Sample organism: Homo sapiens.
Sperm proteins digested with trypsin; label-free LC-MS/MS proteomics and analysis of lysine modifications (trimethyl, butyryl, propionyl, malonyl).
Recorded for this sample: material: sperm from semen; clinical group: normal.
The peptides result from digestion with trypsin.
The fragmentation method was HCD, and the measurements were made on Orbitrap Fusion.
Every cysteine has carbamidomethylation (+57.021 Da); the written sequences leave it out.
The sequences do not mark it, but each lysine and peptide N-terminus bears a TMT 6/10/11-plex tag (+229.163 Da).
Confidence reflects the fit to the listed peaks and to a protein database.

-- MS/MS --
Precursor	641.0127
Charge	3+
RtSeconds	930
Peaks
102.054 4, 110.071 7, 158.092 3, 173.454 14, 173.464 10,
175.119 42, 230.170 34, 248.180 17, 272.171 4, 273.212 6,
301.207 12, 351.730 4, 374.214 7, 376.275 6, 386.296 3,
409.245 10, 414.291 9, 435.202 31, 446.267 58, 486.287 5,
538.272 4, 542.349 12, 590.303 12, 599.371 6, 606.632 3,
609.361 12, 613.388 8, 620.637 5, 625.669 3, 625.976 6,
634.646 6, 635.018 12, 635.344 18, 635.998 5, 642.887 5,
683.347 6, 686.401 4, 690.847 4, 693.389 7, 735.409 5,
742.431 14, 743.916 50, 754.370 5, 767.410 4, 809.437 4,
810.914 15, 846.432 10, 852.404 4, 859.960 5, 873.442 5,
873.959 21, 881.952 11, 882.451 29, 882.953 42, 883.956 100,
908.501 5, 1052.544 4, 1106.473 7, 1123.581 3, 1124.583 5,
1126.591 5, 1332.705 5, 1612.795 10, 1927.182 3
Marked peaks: 743.916 b10(2+), 175.119 y1, 230.170 cleaved tag, 435.202 y3, 873.959 b12(2+), 810.914 y12(2+), 742.431 b5, 590.303 y8(2+), 301.207 b1, 542.349 b3, 414.291 b2, 613.388 b4, 273.212 a1, 735.409 b10-17(2+), 754.370 y11(2+), 642.887 b8(2+), 102.054 imm(E), 809.437 b11(2+), 686.401 b9(2+), 386.296 a2, 158.092 y1-17
Putative peptide: ALQAEQGKSDMER (99%)
Modified residues: only the fixed ones
Chemical formula: C74[13C]8H139N21[15N]2O27S
Monoisotopic mass: 1920.0141 Da
Explained intensity: 38%
Bonds covered: 10 of 12
Species: Homo sapiens
Measured neutral mass: 1920.016 Da
Stretches of unproven order: Q6-K8